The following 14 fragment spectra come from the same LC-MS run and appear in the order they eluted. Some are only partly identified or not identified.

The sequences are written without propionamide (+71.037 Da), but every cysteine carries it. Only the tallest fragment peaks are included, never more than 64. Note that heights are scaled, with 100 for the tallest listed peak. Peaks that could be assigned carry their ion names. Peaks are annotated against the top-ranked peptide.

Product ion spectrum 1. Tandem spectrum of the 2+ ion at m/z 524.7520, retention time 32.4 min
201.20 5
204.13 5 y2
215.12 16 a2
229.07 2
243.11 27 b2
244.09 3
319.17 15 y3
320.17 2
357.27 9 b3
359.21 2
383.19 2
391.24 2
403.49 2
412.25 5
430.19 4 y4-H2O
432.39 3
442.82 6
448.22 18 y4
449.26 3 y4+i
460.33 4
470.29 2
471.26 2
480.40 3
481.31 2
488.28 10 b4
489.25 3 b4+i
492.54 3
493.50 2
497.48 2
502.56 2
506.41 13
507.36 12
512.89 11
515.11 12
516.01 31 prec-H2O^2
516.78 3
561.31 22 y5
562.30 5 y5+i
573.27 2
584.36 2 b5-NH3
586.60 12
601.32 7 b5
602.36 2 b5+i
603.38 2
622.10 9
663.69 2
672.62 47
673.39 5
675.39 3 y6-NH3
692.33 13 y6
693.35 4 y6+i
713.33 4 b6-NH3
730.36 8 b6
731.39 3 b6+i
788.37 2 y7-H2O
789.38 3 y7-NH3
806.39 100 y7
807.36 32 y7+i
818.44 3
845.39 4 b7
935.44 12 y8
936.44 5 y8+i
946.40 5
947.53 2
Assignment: IENMIEN[Deamidated]GK [confident]
Modified residues: deamidation on N7 | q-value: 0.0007 | Protein: Glycosyltransferase (CD630_02400, Q18CX6)

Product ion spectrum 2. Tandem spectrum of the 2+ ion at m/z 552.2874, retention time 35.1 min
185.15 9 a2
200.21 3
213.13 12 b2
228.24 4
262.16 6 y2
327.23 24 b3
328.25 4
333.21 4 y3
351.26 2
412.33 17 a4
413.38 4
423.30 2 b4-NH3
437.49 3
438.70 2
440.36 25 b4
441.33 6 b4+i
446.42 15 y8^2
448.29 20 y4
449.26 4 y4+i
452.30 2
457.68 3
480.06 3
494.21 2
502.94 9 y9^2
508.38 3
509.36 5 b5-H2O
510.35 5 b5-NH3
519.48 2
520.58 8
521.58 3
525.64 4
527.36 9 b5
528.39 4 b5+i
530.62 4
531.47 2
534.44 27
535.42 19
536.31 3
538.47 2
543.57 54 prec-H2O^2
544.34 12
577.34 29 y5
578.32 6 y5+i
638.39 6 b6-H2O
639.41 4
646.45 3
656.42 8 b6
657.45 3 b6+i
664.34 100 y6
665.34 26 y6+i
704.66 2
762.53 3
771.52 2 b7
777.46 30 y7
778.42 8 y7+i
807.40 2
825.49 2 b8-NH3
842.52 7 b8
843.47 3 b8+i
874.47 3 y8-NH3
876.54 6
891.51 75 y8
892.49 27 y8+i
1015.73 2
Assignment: VLNISEN[Deamidated]ASR [confident]
Modified residues: deamidation on N7 | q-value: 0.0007 | Protein: Oligopeptidase F (CD630_32690, Q180B4)

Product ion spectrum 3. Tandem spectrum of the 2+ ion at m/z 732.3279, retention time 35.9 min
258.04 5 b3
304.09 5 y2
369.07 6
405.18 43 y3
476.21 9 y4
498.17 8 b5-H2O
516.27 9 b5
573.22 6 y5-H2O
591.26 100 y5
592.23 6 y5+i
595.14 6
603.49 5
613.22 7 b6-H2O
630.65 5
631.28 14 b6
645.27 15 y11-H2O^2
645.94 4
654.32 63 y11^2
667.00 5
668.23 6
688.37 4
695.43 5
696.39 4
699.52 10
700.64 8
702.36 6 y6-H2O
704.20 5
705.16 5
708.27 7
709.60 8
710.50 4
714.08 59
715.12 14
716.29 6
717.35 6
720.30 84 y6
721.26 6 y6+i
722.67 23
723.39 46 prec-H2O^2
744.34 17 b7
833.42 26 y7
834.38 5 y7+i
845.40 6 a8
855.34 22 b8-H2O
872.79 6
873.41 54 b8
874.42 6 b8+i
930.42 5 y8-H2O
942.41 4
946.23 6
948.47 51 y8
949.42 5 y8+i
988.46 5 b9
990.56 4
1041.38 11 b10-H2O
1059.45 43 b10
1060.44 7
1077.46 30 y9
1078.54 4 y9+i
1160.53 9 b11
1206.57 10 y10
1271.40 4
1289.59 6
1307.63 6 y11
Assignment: GVTEEDLEN[Deamidated]ATER [confident]
Modified residues: deamidation on N9 | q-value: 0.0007 | Protein: Radical SAM-superfamily protein (CD630_11580, Q18B18)

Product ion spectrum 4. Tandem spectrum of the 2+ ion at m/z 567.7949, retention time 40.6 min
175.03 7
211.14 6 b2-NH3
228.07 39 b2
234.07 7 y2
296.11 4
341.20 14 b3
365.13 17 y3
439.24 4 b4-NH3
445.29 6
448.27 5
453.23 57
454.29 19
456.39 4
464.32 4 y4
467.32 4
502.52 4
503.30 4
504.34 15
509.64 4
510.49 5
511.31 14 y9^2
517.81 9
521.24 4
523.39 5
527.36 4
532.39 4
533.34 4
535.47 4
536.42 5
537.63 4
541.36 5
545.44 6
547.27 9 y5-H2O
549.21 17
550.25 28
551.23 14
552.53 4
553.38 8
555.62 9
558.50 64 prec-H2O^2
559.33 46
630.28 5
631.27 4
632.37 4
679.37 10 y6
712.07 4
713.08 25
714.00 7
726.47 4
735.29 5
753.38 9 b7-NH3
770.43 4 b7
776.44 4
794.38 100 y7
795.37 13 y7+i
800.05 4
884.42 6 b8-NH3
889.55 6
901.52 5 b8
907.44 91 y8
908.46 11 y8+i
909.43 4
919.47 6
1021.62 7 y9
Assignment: LNIN[Deamidated]NTVMSK [confident]
Modified residues: deamidation on N4 | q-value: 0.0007 | Protein: Glutamine--tRNA ligase (glnS, Q188C8)

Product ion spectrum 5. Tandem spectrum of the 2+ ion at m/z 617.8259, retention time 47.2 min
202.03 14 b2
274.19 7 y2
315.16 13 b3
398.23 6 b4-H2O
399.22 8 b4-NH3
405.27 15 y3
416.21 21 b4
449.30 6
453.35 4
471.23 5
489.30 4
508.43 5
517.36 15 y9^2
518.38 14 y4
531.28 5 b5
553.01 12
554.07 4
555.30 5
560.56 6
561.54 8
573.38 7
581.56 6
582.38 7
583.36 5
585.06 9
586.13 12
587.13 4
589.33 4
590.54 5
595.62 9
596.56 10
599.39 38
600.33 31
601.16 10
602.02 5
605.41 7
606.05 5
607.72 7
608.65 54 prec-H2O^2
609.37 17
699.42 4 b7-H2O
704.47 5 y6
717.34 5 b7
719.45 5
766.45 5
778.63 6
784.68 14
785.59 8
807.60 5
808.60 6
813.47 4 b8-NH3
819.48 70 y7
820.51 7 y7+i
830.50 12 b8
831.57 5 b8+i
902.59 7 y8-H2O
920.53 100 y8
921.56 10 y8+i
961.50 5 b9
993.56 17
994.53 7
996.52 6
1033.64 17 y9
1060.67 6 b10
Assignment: SNITN[Deamidated]SVLMVR [confident]
Modified residues: deamidation on N5 | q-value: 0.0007 | Protein: Sulfatase (CD630_02120, Q18CV3)

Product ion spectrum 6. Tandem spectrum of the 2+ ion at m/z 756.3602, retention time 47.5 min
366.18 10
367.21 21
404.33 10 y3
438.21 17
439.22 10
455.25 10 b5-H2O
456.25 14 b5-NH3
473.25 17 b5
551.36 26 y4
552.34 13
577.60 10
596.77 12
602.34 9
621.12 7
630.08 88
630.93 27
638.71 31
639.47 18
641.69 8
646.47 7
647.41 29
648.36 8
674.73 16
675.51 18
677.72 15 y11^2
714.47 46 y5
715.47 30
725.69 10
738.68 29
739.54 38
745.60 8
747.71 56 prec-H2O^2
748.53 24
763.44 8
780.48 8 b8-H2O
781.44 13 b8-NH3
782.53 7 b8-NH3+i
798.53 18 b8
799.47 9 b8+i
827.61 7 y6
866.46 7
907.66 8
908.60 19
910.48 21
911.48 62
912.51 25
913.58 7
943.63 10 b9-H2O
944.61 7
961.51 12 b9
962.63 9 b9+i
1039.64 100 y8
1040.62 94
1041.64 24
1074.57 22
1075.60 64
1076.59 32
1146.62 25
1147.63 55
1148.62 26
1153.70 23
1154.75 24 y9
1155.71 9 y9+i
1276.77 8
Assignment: GTAQN[Deamidated]PDIYFQTR [likely]; else GTAQ[Deamidated]NPDIYFQTR [unlikely]
The peaks do not settle the modification site.
Protein: Pyruvate:ferredoxin oxidoreductase (pfo, Q183B6)

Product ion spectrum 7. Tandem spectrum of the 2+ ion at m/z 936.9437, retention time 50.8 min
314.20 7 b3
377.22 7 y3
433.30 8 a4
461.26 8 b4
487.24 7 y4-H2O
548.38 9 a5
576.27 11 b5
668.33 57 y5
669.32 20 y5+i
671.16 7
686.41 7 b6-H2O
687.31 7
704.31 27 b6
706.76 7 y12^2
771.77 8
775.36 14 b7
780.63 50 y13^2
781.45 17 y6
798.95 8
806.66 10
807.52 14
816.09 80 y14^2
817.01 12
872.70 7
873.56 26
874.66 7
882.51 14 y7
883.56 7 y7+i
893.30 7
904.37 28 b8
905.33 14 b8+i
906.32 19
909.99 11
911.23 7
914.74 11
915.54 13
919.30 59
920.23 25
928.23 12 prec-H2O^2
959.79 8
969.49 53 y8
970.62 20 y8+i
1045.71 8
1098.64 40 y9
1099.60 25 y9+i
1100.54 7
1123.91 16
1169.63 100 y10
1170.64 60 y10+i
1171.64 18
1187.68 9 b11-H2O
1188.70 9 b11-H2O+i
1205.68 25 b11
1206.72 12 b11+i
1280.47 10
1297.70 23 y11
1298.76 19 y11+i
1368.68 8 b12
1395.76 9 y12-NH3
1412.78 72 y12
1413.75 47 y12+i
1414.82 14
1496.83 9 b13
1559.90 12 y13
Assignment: IEAFN[Deamidated]QAESTIYQTEK [probable]
Modified residues: deamidation on N5 | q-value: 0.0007 | Protein: Chaperone protein DnaK (dnaK, Q182E8)

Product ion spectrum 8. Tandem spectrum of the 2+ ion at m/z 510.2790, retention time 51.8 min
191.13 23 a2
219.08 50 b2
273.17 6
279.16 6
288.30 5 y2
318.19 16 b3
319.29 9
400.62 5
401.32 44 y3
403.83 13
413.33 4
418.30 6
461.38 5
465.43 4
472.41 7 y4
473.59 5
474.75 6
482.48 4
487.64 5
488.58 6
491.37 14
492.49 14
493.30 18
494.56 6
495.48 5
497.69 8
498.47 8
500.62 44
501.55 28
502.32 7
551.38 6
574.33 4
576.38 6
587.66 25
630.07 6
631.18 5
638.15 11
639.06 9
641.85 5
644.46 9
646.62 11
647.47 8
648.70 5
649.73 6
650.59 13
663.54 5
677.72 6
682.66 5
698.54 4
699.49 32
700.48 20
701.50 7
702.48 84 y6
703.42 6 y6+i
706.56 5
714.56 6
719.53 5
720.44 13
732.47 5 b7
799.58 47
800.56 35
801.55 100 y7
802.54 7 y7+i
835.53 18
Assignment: AFVN[Deamidated]DAILR [confident]
Modified residues: deamidation on N4 | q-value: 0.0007 | Protein: Glycoside hydrolase 123 catalytic domain-containing protein (CD630_25470, Q182N4)

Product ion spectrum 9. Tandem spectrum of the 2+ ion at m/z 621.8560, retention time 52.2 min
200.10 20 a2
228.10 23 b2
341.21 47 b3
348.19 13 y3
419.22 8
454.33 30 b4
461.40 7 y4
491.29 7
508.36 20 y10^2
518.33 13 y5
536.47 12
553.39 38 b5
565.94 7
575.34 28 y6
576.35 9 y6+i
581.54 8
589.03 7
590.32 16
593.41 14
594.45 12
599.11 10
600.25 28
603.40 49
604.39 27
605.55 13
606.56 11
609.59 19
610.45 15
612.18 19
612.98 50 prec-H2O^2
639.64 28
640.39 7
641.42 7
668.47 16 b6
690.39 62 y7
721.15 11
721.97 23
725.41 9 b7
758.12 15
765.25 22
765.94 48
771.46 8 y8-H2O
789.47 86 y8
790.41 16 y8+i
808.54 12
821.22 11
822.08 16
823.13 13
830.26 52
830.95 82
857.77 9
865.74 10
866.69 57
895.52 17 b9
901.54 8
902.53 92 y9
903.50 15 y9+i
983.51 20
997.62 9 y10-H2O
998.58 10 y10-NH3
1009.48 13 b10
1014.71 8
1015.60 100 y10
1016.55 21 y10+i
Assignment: NIILVN[Deamidated]GGLNSK [confident]
Modified residues: deamidation on N6 | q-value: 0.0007 | Protein: Aldehyde-alcohol dehydrogenase (adhE1, Q184F6)

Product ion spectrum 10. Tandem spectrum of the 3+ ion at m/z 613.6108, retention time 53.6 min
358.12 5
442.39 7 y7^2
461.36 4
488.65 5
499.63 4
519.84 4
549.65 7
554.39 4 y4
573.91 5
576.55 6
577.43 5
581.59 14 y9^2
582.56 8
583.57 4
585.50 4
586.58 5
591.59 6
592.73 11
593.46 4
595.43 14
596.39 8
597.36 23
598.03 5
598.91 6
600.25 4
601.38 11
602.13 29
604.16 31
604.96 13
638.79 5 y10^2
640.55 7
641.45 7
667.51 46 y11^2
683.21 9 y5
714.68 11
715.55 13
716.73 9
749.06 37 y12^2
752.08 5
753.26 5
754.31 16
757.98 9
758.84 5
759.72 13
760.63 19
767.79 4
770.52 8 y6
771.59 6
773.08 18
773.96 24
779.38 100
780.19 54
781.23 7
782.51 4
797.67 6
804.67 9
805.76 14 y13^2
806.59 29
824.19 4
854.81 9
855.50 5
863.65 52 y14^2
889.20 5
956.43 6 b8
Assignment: LN[Deamidated]NYGDYDLSEEHLR [likely]; else LNN[Deamidated]YGDYDLSEEHLR [unlikely]
The peaks do not settle the modification site.
Protein: Cell wall binding protein cwp13 (cwp13, Q186V9)

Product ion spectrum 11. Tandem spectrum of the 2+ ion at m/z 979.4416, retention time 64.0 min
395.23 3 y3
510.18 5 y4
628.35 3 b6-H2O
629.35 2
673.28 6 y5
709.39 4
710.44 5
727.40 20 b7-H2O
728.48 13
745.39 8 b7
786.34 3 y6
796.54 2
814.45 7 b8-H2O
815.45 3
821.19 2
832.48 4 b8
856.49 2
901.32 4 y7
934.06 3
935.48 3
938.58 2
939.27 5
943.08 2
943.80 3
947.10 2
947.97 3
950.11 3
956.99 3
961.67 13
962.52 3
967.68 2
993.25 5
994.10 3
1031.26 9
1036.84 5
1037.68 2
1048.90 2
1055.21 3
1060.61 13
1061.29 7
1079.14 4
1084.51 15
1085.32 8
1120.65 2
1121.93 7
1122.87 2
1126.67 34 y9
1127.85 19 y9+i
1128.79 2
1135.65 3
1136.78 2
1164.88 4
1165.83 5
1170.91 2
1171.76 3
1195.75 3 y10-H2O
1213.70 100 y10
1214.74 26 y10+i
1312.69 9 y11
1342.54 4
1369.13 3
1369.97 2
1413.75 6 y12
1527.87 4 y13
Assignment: N[Deamidated]SDLNTVSPQDLYDGYR [likely]; else NSDLN[Deamidated]TVSPQDLYDGYR [unlikely]
The peaks do not settle the modification site.
Protein: Cell wall binding protein cwp2 (cwp2, Q183M5)

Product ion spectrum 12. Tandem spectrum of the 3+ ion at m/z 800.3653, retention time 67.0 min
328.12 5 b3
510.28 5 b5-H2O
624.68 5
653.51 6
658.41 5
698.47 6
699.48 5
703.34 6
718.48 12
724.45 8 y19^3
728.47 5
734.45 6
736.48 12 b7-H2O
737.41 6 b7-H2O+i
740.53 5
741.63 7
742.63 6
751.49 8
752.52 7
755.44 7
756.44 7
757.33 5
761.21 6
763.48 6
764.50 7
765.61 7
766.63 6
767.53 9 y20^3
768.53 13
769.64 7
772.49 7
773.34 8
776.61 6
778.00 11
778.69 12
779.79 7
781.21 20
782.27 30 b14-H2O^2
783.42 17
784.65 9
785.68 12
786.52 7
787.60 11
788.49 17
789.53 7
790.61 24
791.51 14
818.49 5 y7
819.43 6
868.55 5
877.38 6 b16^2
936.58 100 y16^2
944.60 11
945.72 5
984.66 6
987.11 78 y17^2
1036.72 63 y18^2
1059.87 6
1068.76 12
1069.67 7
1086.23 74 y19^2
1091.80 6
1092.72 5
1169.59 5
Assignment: VEVVTPEDYM[Oxidation]GDVMGDLN[Deamidated]SRR [possible]; else VEVVTPEDYMGDVM[Oxidation]GDLN[Deamidated]SRR [unlikely]
The peaks do not settle the modification site.
Protein: Elongation factor G (fusA, Q18CF4)

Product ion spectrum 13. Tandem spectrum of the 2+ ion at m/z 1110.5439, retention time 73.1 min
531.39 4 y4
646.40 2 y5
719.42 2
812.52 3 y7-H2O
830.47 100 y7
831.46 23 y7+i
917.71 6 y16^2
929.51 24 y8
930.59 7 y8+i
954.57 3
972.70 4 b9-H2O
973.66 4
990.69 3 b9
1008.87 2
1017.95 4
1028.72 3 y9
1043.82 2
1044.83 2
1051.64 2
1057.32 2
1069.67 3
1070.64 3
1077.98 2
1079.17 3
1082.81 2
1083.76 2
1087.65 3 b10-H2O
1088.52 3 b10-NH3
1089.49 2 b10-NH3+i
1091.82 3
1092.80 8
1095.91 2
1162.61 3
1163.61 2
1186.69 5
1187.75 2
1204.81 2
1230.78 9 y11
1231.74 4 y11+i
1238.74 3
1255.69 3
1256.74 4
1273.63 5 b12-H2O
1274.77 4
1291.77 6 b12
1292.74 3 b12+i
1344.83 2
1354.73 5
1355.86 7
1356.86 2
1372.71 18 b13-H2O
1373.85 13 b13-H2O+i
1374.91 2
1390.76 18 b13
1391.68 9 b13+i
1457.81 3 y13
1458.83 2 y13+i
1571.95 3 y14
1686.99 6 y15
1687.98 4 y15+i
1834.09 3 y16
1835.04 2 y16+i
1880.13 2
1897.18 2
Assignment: SVSIFN[Deamidated]NNIDSVVPSDLNER [possible]; else SVSIFNN[Deamidated]NIDSVVPSDLNER [unlikely]; else SVSIFNNN[Deamidated]IDSVVPSDLNER [unlikely]
The peaks do not settle the modification site.
Protein: Uncharacterized protein (CD630_27160, Q183F1)

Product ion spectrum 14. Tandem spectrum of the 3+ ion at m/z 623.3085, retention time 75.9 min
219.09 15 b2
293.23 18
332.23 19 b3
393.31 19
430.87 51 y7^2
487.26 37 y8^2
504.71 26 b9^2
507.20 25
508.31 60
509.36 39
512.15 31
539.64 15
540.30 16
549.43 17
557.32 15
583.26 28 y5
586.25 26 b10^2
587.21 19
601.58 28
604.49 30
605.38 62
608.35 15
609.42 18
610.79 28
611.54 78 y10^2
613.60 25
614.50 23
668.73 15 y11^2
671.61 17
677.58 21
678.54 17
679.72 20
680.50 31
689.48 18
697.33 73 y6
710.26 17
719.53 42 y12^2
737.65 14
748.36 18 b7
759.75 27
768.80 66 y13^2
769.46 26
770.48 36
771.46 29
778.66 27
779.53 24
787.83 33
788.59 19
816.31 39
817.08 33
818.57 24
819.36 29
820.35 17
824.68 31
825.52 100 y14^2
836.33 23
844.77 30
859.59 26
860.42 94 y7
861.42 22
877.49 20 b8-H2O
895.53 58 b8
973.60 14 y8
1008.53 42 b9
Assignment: AFIVTDTFLYNN[Deamidated]GYTK [probable]
Modified residues: deamidation on N12 | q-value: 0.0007 | Protein: Aldehyde-alcohol dehydrogenase (adhE1, Q184F6)

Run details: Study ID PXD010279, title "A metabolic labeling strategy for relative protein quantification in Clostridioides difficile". Organism of origin: Clostridioides difficile 630. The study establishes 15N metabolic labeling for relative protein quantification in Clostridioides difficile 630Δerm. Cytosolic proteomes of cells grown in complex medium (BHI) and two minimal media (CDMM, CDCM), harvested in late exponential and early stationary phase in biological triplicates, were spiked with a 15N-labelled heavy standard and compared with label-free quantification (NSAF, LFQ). Cytosolic protein from sonicated cells, 14N sample mixed 1:1 with 15N heavy standard, SDS-PAGE with 10 gel slices, in-gel trypsin digestion, iRT peptides; nanoLC C18 80 min gradient, LTQ Orbitrap Velos Pro, top-20 DDA. Conditions of this sample: strain: 630Δerm; material: cells; extract: cytosolic protein fraction; medium: brain heart infusion (BHI) complex medium; time: late exponential phase; internal standard: 15N-labelled cells grown on 15N-CDCM. Digestion was done with trypsin. Mass spectrometer: LTQ Orbitrap Velos. Fragmentation method: CID. MS2 resolution: low (0.5 m/z tolerance).